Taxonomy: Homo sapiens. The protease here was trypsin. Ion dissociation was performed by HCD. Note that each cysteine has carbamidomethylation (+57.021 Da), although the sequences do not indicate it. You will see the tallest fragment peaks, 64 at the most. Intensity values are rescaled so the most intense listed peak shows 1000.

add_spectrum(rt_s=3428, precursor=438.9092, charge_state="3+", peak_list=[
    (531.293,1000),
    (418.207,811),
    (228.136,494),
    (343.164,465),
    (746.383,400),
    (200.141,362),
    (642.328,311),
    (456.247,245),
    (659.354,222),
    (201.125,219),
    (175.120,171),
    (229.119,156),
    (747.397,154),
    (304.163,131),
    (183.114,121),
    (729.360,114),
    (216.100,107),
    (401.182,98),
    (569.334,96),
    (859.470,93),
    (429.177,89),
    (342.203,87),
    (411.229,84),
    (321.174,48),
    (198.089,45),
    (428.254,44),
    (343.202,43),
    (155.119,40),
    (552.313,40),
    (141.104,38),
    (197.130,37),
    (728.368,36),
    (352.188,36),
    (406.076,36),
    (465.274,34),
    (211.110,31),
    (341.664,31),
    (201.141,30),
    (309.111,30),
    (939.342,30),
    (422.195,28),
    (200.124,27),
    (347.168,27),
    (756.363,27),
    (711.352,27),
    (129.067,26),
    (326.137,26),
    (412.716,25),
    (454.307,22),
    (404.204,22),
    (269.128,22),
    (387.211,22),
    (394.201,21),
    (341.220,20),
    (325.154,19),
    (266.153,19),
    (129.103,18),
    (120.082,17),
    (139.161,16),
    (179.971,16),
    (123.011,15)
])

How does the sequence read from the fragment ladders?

Converting the precursor at m/z 438.9092 (3+) to neutral mass gives 1313.706 Da.

We read the y series from the C-terminus, starting from water plus a proton (19.018):
y1 175.120: +156.102 = R
y2 304.163: +129.043 = E
y3 418.207: +114.044 = N
y4 531.293: +113.086 = L/I
y5 659.354: +128.061 = Q
y6 746.383: +87.029 = S
y7 859.470: +113.087 = L/I
Last y ion to whole peptide (MH+): 455.24 = an open gap

b ladder from the N-terminus, baseline proton = 1.007:
b2 228.136: +227.129 = maybe A + R, or L/I + N, or Q + V; order not shown
b3 343.164: +115.028 = D
b4 456.247: +113.083 = L/I
b5 569.334: +113.087 = L/I

Partial sequence: <227.129>DLLSQLNER. L stands for leucine or isoleucine, which have the same mass.

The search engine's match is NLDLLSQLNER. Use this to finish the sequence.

227.129: NL, 227.127 by calculation
Peptide mass: 1313.694 Da (calculated).

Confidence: 0.99
Fragment annotation:
ion	m/z
y1	175.120
int(LS-H2O)	183.114
int(SQ-H2O)	198.089
a2	200.141
int(LS)	201.125
b2-NH3	211.110
int(SQ)	216.100
b2	228.136
int(LD)	229.119
y4++	266.153
y2	304.163
y5-H2O++	321.174
b3-H2O	325.154
b3-NH3	326.137
int(LDL)	342.203
b3	343.164
y3-NH3	401.182
y3	418.207
a4	428.254
b4	456.247
y4	531.293
b5	569.334
y5-NH3	642.328
y5	659.354
y6-H2O	728.368
y6-NH3	729.360
y6	746.383
y7	859.470